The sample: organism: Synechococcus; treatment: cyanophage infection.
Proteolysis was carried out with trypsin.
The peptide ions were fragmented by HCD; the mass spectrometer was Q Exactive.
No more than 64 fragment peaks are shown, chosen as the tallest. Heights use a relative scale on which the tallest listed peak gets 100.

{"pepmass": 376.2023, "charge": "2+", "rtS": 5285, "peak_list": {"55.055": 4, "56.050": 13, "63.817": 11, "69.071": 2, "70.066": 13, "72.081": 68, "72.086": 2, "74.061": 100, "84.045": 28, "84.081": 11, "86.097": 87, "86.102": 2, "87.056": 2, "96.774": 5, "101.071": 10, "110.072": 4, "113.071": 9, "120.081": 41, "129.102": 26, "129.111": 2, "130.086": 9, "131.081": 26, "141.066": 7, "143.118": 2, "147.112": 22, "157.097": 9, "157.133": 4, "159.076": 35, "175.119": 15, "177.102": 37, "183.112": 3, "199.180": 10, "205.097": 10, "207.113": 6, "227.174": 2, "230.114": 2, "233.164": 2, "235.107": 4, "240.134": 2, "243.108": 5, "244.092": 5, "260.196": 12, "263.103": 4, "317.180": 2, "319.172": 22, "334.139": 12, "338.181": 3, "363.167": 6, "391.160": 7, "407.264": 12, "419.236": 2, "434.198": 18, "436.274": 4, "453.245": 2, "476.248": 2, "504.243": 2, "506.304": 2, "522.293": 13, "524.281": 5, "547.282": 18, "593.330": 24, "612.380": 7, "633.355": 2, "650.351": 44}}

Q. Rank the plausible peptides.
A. TGADFLK
Chance of being right: 0.99

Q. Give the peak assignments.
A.
74.061 a1
86.097 imm L/I
650.351 y6
120.081 imm F
159.076 b2
131.081 a2
129.102 y1-H2O
593.330 y5
147.112 y1
522.293 y4
407.264 y3
260.196 y2
334.139 internal ADF
84.081 imm K-NH3
130.086 y1-NH3
391.160 internal GADF
141.066 b2-H2O
244.092 internal GAD
263.103 internal DF
235.107 internal DF-CO
230.114 b3

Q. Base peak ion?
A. m/z 74.061, ion a1, the first residue (T), charge 1+, minus CO.

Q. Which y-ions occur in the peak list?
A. y1, y2, y3, y4, y5 and y6.